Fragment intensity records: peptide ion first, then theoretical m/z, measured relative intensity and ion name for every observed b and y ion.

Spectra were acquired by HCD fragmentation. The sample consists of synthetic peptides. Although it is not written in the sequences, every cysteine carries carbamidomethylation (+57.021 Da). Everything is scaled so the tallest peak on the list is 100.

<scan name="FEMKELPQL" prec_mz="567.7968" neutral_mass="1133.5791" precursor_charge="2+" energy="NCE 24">
<MZ>132.102 260.160 277.118 357.213 389.694 408.159 438.220 470.297 502.250 536.254 599.340 665.296 778.380 858.475 875.433 987.518 1003.492</MZ>
<I>16 8 56 70 2 5 15 4 62 4 3 8 100 58 16 9 27</I>
<ann>"y1" "y2" "b2" "y3" "b6++" "b3" "b7++" "y4" "b8++" "b4" "y5" "b5" "b6" "y7" "b7" "y8" "b8"</ann>
</scan>

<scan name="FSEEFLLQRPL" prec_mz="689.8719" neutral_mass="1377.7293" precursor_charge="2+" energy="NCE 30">
<MZ>229.155 235.108 364.150 370.245 385.256 493.193 513.314 575.798 626.398 640.261 739.482 753.345 866.429 886.551 1015.594 1144.636 1150.589 1231.668</MZ>
<I>36 23 13 1 39 29 63 3 100 8 73 6 3 66 38 22 17 15</I>
<ann>"y2" "b2" "b3" "y6++" "y3" "b4" "y4" "b9++" "y5" "b5" "y6" "b6" "b7" "y7" "y8" "y9" "b9" "y10"</ann>
</scan>

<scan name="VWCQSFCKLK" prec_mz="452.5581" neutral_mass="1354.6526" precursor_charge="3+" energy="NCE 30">
<MZ>147.113 260.197 286.155 388.292 391.715 446.186 455.744 535.760 548.323 628.799 695.391 782.423 910.482 1070.512</MZ>
<I>41 24 22 15 5 3 2 100 28 61 22 68 29 17</I>
<ann>"y1" "y2" "b2" "y3" "y6++" "b3" "y7++" "y8++" "y4" "y9++" "y5" "y6" "y7" "y8"</ann>
</scan>

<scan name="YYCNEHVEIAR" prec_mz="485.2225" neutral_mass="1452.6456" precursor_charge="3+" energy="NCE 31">
<MZ>175.119 246.156 327.134 359.240 362.709 427.230 484.251 488.283 564.267 587.351 645.798 724.410 853.453 967.496</MZ>
<I>8 5 5 8 8 3 12 26 100 24 63 20 10 11</I>
<ann>"y1" "y2" "b2" "y3" "y6++" "y7++" "y8++" "y4" "y9++" "y5" "y10++" "y6" "y7" "y8"</ann>
</scan>

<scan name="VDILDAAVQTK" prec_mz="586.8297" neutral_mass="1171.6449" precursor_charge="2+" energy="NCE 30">
<MZ>147.113 215.103 248.160 328.187 376.219 423.240 441.271 475.287 479.782 546.325 556.298 617.362 627.335 698.372 732.389 797.440 845.473 925.499 958.557 1073.584</MZ>
<I>12 61 22 48 18 1 6 30 2 20 6 33 1 3 100 4 69 3 100 62</I>
<ann>"y1" "b2" "y2" "b3" "y3" "y8++" "b4" "y4" "y9++" "y5" "b5" "y6" "b6" "b7" "y7" "b8" "y8" "b9" "y9" "y10"</ann>
</scan>

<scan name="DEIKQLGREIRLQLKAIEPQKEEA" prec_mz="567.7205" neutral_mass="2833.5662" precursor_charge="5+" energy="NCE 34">
<MZ>219.098 245.077 348.140 351.177 358.161 470.764 476.235 535.285 564.997 589.344 604.294 607.695 631.374 669.069 692.378 701.346 703.399 712.083 726.420 727.398 744.434 787.120 790.449 846.991 911.039 946.557</MZ>
<I>2 53 2 100 4 3 38 9 31 8 11 32 41 35 3 78 11 13 12 5 6 5 5 8 6 5</I>
<ann>"y2" "b2" "y3" "y6++" "b3" "b8++" "y4" "b9++" "b14+++" "y15+++" "y5" "b15+++" "b16+++" "b17+++" "y12++" "y6" "y18+++" "b18+++" "b12++" "b6" "b19+++" "b20+++" "b13++" "b14++" "b15++" "b16++"</ann>
</scan>

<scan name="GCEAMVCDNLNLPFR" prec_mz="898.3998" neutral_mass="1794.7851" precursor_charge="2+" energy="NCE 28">
<MZ>175.119 218.059 347.102 418.139 419.240 532.324 549.180 646.367 648.248 759.451 873.494 988.521 1148.552 1247.620 1377.560 1378.661 1449.698 1578.740</MZ>
<I>8 28 22 30 100 20 20 18 14 8 18 22 100 60 6 30 14 4</I>
<ann>"y1" "b2" "b3" "b4" "y3" "y4" "b5" "y5" "b6" "y6" "y7" "y8" "y9" "y10" "b12" "y11" "y12" "y13"</ann>
</scan>

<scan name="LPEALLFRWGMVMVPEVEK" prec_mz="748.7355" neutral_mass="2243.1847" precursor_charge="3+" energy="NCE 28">
<MZ>147.113 211.144 276.155 340.187 375.224 411.224 470.784 524.308 601.319 637.392 657.855 700.388 707.389 730.873 772.909 804.407 822.444 831.428 860.949 917.491 930.496 953.010 1017.531 1061.537 1066.058 1304.638 1314.703</MZ>
<I>21 35 15 18 12 29 3 18 85 12 15 21 21 21 12 68 9 29 79 59 15 94 100 3 35 9 9</I>
<ann>"y1" "b2" "y2" "b3" "y3" "b4" "b8++" "b5" "y5" "b6" "b11++" "y6" "b12++" "y12++" "b13++" "y13++" "b14++" "y7" "y14++" "y15++" "y8" "y16++" "y17++" "y9" "y18++" "y11" "b11"</ann>
</scan>

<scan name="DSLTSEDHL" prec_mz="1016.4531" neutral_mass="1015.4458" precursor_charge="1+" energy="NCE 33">
<MZ>203.066 269.161 316.150 384.188 417.198 504.230 513.230 600.262 633.273 701.310 748.300 814.394 885.358 901.426</MZ>
<I>4 100 10 50 22 3 17 38 3 27 8 8 33 16</I>
<ann>"b2" "y2" "b3" "y3" "b4" "b5" "y4" "y5" "b6" "y6" "b7" "y7" "b8" "y8"</ann>
</scan>